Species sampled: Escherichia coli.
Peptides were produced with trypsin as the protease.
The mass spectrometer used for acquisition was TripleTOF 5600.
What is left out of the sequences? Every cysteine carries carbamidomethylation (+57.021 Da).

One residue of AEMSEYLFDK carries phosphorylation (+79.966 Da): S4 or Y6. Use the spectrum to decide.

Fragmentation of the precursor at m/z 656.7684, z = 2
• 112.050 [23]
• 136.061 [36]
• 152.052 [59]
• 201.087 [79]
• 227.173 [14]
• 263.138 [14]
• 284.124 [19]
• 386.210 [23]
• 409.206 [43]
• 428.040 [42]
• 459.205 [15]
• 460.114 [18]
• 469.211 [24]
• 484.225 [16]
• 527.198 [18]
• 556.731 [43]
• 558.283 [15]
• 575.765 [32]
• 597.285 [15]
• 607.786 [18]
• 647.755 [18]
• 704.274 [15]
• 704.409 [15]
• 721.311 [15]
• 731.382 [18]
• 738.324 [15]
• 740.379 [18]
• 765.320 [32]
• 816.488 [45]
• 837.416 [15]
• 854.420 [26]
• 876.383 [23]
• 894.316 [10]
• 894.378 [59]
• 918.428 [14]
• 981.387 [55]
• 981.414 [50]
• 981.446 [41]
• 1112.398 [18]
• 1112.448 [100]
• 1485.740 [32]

site: Y6 | peptide: AEMSEY(+79.97)LFDK. There is a fit between y5 at 765.320 and y6 at 894.378 and Y6, and none between y5 at 765.320 and y6 at 894.378 and S4.

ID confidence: very high, 99%
Peak assignments:
* 409.21 = y3
* 765.32 = y5
* 894.38 = y6
* 981.39 = y7
* 1112.45 = y8
* 556.73 = y8++
* 201.09 = b2
* 607.79 = p-H3PO4++
* 647.76 = p-H2O++
* 460.11 = internal SEY(+79.97)